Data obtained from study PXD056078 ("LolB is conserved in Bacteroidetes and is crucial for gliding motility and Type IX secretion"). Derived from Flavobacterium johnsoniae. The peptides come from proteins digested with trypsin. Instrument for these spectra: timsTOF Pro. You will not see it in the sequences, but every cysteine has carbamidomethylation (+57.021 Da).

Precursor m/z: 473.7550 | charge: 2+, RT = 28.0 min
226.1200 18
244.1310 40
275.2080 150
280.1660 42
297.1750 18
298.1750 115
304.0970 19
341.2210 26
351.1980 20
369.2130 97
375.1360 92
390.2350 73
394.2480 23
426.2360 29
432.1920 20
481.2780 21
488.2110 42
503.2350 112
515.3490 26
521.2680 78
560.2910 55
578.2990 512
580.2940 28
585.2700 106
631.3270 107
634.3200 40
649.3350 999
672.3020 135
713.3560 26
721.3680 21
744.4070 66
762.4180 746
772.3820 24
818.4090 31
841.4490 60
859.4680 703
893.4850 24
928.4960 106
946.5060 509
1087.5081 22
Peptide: SPLAGMDKK
Confidence in the match: 99%
Modified residues: none
Theoretical neutral mass: 945.4954 Da
Precursor error: +0.1 ppm
Explained intensity: 87%
Bond coverage: 7 of 8
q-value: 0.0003
Assignments:
649.34	y6+
762.42	y7+
859.47	y8+
578.30	y5+
946.51	parent+
275.21	y2+
672.30	b7+
298.18	b3+
631.33	y6-H2O+
585.27	internal PLAGMD
369.21	b4+
375.14	internal AGMD
390.24	y3+
744.41	y7-H2O+
560.29	y5-H2O+
280.17	b3-H2O+
244.13	internal DK
426.24	b5+
341.22	a4+
351.20	b4-H2O+
432.19	internal GMDK
304.10	internal GMD